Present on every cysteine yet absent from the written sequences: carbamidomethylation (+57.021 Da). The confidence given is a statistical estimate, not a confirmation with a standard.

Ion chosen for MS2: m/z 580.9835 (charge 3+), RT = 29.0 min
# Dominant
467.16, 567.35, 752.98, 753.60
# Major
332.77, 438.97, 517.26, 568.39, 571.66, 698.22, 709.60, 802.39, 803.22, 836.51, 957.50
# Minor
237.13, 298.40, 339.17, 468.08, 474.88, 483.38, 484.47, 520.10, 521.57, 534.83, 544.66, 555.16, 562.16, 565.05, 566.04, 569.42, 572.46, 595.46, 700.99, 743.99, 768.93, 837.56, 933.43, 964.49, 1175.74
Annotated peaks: y4 (595.46), y4^2 (298.40), y6 +QL (836.51), y7 +Q (964.49), y12^2 (709.60), y13^2 +S (752.98), y14^2 +V (802.39), b2 +HV (237.13), b6 (567.35), b7^2 +P (332.77), y13-18^2 (743.99), b11-18^2 (565.05), b10^2 or b14-18^3 (517.26), b6 M+1 (568.39), y6 M+1 (837.56)
Best hit: HVSSGVPIQQLPWHR
Confidence in the match: very strong, 99%
Modifications: none | Formula: C79H121N25O20 | Precursor mass error: +3.8 ppm | Share of listed intensity explained: 45% | Bond coverage: 8 of 14 | Organism: Trypanosoma brucei | Precursor neutral mass: 1739.929 Da

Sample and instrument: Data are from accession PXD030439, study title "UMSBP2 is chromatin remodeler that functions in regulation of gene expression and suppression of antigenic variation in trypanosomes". The sample under study is from Trypanosoma brucei. Digested with trypsin. Setup: LTQ Orbitrap, CID. Low-resolution MS/MS; allow 0.5 m/z on fragment masses.